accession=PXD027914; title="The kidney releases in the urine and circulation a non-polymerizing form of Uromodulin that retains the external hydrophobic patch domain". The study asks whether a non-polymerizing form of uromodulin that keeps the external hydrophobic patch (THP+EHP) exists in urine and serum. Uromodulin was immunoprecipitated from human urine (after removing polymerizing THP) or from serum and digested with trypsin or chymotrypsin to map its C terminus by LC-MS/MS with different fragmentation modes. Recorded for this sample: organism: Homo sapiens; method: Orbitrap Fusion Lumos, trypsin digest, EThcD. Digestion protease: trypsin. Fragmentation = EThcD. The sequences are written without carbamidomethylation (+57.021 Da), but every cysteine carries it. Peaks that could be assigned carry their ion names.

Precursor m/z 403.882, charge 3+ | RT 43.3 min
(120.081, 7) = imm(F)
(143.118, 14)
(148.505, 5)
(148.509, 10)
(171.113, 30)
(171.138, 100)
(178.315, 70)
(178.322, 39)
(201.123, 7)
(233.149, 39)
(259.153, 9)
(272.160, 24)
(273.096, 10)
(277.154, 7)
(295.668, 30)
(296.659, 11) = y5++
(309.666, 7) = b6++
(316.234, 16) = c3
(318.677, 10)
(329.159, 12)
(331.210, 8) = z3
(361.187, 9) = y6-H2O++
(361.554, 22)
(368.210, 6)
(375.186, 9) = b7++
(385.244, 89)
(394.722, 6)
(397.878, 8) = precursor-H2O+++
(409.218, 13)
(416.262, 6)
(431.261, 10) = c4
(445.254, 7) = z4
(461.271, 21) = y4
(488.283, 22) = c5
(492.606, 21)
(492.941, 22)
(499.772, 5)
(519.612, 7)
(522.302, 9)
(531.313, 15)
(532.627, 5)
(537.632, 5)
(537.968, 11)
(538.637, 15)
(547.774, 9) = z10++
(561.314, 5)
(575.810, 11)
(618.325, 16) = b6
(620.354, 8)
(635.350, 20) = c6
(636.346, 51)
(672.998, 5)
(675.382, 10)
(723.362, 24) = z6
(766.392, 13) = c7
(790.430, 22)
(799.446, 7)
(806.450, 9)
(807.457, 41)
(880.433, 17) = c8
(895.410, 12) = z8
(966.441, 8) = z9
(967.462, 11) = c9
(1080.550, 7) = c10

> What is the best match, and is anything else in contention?
VKADGFMNSLK (confidence 0.99)

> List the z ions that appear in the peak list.
z3, z4, z6, z8, z9 and z10.